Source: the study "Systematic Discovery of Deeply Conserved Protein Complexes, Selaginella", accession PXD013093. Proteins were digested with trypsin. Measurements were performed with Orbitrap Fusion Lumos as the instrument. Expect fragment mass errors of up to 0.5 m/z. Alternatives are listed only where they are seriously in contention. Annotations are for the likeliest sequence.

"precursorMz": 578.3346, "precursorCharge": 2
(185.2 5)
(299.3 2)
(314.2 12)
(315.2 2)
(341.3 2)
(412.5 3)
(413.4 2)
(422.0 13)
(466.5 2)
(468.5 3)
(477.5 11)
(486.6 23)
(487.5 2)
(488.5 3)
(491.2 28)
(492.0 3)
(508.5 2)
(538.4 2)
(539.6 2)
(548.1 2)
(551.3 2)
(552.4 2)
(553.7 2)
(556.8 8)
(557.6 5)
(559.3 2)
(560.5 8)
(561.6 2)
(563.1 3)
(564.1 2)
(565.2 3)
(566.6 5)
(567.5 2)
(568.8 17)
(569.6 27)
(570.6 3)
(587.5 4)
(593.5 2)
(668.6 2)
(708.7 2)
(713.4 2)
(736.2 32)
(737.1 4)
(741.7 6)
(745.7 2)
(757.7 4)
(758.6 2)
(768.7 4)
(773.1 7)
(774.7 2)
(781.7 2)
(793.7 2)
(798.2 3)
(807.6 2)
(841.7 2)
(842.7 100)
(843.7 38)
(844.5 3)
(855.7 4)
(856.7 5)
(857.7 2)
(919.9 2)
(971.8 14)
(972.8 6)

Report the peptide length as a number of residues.
Peptide length = 11 residues.

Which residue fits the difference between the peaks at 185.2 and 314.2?
The gap is 129.0, which matches glutamate (E), residue mass 129.0.

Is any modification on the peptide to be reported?
None to report.

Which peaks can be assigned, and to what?
185.2 b2 | 314.2 b3 | 422.0 y8 2+ | 468.5 b5 | 477.5 y9-H2O 2+ | 486.6 y9 2+ | 488.5 y4 | 551.3 b6-H2O | 569.6 prec-H2O 2+ | 587.5 y5 | 745.7 y7 | 842.7 y8 | 843.7 y8 isotope | 971.8 y9 | 972.8 y9 isotope

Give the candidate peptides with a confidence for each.
1. ALEPGTVEVLK [0.99]

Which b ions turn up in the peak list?
b2, b3 and b5.